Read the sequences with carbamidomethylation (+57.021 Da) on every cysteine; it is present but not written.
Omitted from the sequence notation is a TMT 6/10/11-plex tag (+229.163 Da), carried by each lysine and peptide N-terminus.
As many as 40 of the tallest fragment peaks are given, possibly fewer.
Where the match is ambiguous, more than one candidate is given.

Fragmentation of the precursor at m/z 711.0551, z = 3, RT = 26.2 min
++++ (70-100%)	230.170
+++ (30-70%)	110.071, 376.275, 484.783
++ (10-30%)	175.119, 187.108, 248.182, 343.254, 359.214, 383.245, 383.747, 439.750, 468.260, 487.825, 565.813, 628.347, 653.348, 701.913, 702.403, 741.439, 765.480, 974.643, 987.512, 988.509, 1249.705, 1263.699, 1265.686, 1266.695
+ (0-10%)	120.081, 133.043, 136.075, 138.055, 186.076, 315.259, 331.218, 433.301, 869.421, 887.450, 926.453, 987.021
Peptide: EFFSEGCAPGSKK 99%
Modifications: only the fixed ones
Precursor mass error: +2.2 ppm
Bonds covered: 6 of 12
From protein: Serotransferrin (TF, P02787)
Location: 497-509
Peptide ends: one end was not made by the enzyme
Order taken from the database: S4-E5, C7-A8, P9-K12
Explained peaks: imm. F = 120.08, imm. C(cam) = 133.04, tag ion = 230.17, a1 = 331.22, b1 = 359.21, y1 = 376.28, y5^2 = 487.83, b3 = 653.35, b5 = 869.42, b6 = 926.45, y5 = 974.64

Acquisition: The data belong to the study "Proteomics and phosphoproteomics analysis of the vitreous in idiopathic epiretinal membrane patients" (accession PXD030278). The sample is from Homo sapiens. Recorded for this sample: material: vitreous humor. Proteolysis: trypsin. MS2 spectra: HCD, acquired on Orbitrap Exploris 480.